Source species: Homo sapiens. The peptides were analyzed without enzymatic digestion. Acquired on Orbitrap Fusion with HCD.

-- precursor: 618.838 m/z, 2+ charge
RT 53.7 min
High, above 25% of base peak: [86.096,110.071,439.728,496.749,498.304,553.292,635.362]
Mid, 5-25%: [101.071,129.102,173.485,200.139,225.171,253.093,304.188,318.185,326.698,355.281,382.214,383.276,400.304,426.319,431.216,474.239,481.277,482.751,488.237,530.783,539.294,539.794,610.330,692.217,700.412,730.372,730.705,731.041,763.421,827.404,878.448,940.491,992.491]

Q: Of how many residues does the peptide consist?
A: 10 residues long.

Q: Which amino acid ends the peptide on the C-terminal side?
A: L/I, leucine or isoleucine.

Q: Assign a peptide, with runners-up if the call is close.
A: RLLDHQDNIL, 99%

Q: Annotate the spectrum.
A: 383.276 -> b3; 498.304 -> b4; 635.362 -> b5; 318.185 -> b5^2+; 763.421 -> b6; 382.214 -> b6^2+; 878.448 -> b7; 439.728 -> b7^2+; 992.491 -> b8; 496.749 -> b8^2+; 553.292 -> b9^2+; 481.277 -> b4-NH3; 431.216 -> b7-NH3^2+; 488.237 -> b8-NH3^2+; 355.281 -> a3; 610.330 -> precursor-NH3^2+; 253.093 -> DH internal; 86.096 -> L/I immonium; 101.071 -> Q immonium; 110.071 -> H immonium

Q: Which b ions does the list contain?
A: b3, b4, b5, b6, b7, b8 and b9.

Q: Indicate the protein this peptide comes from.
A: WD repeat-containing protein 41 (WDR41, Q9HAD4), residues 217 to 226.

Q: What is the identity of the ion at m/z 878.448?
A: The m/z 878.448 peak is b7, meaning the first 7 residues (RLLDHQD), charge 1+.